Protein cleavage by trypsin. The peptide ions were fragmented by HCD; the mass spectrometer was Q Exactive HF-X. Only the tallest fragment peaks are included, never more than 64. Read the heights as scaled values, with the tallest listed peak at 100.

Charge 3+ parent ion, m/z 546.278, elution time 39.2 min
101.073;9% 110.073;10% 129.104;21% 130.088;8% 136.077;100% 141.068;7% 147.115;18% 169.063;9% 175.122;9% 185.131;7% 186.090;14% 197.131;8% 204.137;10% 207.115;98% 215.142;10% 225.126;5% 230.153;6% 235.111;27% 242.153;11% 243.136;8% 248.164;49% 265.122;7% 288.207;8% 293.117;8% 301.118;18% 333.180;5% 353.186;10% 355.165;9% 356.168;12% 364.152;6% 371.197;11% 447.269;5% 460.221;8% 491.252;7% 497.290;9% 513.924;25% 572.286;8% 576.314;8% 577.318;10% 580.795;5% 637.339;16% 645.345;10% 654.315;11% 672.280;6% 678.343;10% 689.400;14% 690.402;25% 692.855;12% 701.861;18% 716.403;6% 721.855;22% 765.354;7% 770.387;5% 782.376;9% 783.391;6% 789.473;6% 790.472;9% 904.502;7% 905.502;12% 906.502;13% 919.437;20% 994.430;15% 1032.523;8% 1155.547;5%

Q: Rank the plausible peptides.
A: AYELQIHQYGADTK (0.99)

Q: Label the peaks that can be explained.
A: immonium Y at 136.077; a2 at 207.115; y2 at 248.164; b2 at 235.111; y1-18 at 129.104; y8 at 919.437; y1 at 147.115; y12^2 at 701.861; y11^2 at 637.339; y12-18^2 at 692.855; internal-ELQ at 371.197; y6 at 654.315; internal-LQ at 242.153; internal-EL-28 at 215.142; internal-ELQ-18 at 353.186; immonium H at 110.073; immonium Q at 101.073; y7 at 782.376; y9 at 1032.523; y10-17^2 at 572.286; y1-17 at 130.088; internal-YE at 293.117; y8^2 at 460.221; internal-EL at 243.136; y7-17 at 765.354; internal-YE-28 at 265.122; y5 at 491.252; y13^2 at 783.391; y2-18 at 230.153; b3 at 364.152; internal-EL-18 at 225.126; y10^2 at 580.795